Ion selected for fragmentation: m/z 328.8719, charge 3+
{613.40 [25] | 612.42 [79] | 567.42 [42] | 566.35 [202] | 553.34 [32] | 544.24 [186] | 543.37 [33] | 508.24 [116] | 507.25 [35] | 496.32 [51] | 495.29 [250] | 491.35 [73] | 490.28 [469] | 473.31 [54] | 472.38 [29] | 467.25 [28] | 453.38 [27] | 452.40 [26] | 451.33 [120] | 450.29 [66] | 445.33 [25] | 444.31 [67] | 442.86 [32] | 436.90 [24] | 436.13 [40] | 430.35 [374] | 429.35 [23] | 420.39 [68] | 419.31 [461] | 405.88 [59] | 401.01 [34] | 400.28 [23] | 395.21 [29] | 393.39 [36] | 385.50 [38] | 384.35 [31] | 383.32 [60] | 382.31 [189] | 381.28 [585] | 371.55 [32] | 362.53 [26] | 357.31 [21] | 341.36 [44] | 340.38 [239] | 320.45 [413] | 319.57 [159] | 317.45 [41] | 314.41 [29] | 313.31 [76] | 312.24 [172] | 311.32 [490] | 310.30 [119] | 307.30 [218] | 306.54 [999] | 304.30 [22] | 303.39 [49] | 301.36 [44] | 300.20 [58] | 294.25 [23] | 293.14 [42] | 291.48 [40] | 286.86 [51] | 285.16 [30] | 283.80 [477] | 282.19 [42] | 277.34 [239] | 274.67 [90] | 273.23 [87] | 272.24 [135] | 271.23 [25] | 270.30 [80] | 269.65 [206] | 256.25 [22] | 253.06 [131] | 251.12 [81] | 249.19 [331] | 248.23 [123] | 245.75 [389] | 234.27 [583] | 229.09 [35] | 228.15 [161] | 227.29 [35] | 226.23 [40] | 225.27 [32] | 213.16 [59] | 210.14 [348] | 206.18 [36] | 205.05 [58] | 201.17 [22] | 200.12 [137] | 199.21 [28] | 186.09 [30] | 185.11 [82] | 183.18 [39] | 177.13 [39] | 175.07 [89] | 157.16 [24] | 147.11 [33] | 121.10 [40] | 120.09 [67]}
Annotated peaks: 175.07 -> y1; 210.14 -> y3^2+; 245.75 -> y4^2+; 248.23 -> b5^2+; 274.67 -> b6-H2O^2+; 283.80 -> b6^2+; 285.16 -> b3; 340.38 -> b7^2+; 419.31 -> y3; 420.39 -> y3 iso1; 490.28 -> y4; 491.35 -> y4 iso1; 495.29 -> b5; 496.32 -> b5 iso1; 566.35 -> b6; 567.42 -> b6 iso1
Peptide call: GKVPIAIMR (0.99)
Modified residues: none | Molecular formula: C44H81N13O10S | Cleavages seen: 5 of 8 | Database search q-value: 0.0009

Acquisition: Species in the dataset: Bathymodiolus thermophilus and Bathymodiolus azoricus. The sample: material: gill tissue. The digesting enzyme was trypsin. Fragment tolerance: 0.5 m/z.